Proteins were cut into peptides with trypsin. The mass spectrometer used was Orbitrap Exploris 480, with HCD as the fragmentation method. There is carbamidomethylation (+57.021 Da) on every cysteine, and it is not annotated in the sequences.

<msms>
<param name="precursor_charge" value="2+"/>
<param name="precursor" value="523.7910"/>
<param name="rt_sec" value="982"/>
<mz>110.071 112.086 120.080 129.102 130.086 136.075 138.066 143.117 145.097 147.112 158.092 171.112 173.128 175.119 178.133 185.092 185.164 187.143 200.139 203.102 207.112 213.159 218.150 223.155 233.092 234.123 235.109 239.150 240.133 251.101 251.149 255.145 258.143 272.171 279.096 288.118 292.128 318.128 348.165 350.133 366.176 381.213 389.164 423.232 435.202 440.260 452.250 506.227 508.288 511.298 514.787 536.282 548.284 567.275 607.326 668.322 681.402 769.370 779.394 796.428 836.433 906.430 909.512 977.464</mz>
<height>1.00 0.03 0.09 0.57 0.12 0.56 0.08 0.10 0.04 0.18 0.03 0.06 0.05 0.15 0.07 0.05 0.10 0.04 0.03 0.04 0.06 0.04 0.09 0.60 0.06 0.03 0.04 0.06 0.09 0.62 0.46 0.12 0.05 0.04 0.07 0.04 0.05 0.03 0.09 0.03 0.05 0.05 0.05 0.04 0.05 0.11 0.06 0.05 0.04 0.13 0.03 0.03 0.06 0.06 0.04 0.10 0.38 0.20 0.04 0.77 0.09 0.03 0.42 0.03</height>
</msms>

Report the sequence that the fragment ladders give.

For precursor m/z 523.7910 and charge 2+: neutral mass 1045.567 Da.

y ladder as read from the C-terminus, with water plus a proton (19.018) as the base:
y1 175.119: +156.101 = R
y2 272.171: +97.052 = P
y4 440.260: +168.089 = a gap consistent with A + P
y5 511.298: +71.038 = A
y7 681.402: +170.104 = a gap consistent with A + V, or G + L/I
y8 796.428: +115.026 = D
y9 909.512: +113.084 = L/I
Remaining mass between the last y ion and MH+: 137.06 = H

The b ions, taken from the N-terminus, build up from a proton (1.007):
b2 251.149: +250.142 = a gap consistent with H + L/I
b3 366.176: +115.027 = D
b5 536.282: +170.106 = a gap consistent with A + V, or G + L/I

The steps fix HLD<gap 170.106>A<gap 168.089>PR, where a mass stands for residues that they leave open. I and L are not distinguished.

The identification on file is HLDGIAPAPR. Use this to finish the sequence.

Gap 170.106 -> GI (170.106)
Gap 168.089 -> PA (168.090)
Its calculated mass is 1045.567 Da, and the precursor gives 1045.567.

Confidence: 99%
Peak annotations: {"immonium H": 110.071, "immonium R-NH3": 112.086, "GI-CO internal": 143.117, "y(1)-NH3+": 158.092, "GI internal": 171.112, "y(1)+": 175.119, "a(2)+": 223.155, "APA internal": 240.133, "b(2)+": 251.149, "y(2)-NH3+": 255.145, "y(2)+": 272.171, "b(3)-H2O+": 348.165, "b(3)+": 366.176, "y(4)-NH3+": 423.232, "y(4)+": 440.260, "a(5)+": 508.288, "y(5)+": 511.298, "p-H2O++": 514.787, "b(5)+": 536.282, "y(7)+": 681.402, "y(8)+": 796.428, "y(9)+": 909.512}